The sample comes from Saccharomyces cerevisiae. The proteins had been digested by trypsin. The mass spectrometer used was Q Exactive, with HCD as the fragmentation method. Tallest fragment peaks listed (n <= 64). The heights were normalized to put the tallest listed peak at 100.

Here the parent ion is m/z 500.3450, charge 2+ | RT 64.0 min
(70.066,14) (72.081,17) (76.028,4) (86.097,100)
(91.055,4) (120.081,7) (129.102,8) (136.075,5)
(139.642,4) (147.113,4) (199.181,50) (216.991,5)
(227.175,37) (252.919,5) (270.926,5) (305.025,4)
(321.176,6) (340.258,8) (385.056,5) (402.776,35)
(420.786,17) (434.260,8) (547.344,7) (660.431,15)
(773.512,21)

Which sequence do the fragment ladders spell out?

Charge 2+ and m/z 500.3450 put the neutral mass of the precursor at 998.675 Da.

We read the y series from the C-terminus, starting from water plus a proton (19.018):
y1 147.113: +128.095 = K
y3 321.176: +174.063 = a gap, perhaps A + C, or S + S
y4 434.260: +113.084 = L/I
y5 547.344: +113.084 = L/I
y6 660.431: +113.087 = L/I
y7 773.512: +113.081 = L/I
Last y ion to whole peptide (MH+): 226.17 = a mass that would fit L/I + L/I

From the N-terminus, the b series, with one proton (1.007) as its origin:
b2 227.175: +226.168 = a mass that would fit L/I + L/I
b3 340.258: +113.083 = L/I

Result: [226.168]LLLL[174.063]K, incomplete where a mass is shown. Leu and Ile weigh the same, so both are written L.

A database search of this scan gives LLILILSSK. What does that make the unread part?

- LL: calculated 226.168, observed 226.168
- SS: calculated 174.064, observed 174.063
Its calculated mass is 998.674 Da, and the precursor gives 998.675.

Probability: 0.99
Interpreted peaks: 86.097 imm. L/I; 199.181 a2; 227.175 b2; 773.512 y7; 660.431 y6; 434.260 y4; 129.102 y1-H2O; 340.258 b3; 547.344 y5; 321.176 y3; 147.113 y1